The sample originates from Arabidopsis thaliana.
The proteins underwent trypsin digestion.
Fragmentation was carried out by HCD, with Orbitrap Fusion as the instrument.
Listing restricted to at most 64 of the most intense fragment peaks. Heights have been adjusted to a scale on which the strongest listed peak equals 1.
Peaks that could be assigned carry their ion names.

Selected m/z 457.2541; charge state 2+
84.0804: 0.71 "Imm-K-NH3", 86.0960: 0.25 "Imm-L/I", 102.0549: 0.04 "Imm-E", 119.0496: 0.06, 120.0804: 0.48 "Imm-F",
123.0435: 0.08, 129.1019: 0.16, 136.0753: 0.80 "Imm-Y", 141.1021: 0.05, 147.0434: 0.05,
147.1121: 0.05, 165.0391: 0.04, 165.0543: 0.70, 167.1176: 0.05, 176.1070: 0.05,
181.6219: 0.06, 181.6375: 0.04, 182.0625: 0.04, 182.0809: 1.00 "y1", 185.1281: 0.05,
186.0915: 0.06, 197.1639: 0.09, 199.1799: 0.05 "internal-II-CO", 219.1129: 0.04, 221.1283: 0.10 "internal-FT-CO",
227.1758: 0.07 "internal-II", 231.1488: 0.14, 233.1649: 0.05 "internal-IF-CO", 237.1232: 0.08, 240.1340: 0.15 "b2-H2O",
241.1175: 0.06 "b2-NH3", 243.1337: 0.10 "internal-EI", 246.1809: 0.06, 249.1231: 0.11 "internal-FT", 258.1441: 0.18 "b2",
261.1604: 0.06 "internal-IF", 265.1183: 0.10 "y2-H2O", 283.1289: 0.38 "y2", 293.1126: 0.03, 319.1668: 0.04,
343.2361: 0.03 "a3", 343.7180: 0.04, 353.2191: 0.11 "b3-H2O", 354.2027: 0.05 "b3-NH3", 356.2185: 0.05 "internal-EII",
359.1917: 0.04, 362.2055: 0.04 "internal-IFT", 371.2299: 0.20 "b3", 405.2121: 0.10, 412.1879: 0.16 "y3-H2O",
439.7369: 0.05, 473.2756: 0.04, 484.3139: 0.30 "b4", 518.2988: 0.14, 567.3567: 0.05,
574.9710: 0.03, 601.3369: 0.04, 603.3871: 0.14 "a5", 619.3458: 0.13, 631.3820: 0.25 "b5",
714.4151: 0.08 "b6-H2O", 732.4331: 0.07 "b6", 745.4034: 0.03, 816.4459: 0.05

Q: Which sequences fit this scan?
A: KEIIFTY (confidence 0.98)

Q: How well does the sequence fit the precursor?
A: Theoretical m/z = 457.2551, thus error = -2.2 ppm.